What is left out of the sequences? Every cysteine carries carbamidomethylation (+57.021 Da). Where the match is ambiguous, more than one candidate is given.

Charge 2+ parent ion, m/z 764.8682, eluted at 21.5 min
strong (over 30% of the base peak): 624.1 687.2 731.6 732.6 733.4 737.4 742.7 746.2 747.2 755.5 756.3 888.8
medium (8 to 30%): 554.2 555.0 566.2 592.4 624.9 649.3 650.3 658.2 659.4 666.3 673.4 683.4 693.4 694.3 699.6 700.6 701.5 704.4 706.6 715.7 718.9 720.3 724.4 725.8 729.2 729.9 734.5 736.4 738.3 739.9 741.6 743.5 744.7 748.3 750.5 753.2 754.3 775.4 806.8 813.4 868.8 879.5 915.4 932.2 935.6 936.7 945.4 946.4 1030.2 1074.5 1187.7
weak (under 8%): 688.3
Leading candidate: AAAGAGGGAGPAGAAAMSGR
Match probability: 0.99
Mods: none; Theoretical neutral mass: 1527.7212 Da; Precursor error: +0.4 ppm; Explained intensity: 15%; Cleavages seen: 4 of 19; Organism: Chlamydomonas reinhardtii; Precursor neutral mass: 1527.722 Da; Stretches of unproven order: A1-A5, G6-A9, P11-A14, A15-R20
Fragment assignments: y6 at 592.4, y10 at 888.8, y11 at 945.4, y15 at 1187.7, y8 or b11-H2O at 720.3, p-H2O 2+ at 755.5, y11 13C at 946.4

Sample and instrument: Organism(s): Chlamydomonas reinhardtii. Experimental condition: run type: fraction series; material: whole cells; fraction: 50. Protease for the digest: trypsin. Fragmentation was done with CID. Fragment masses are of low resolution, good to about 0.5 m/z.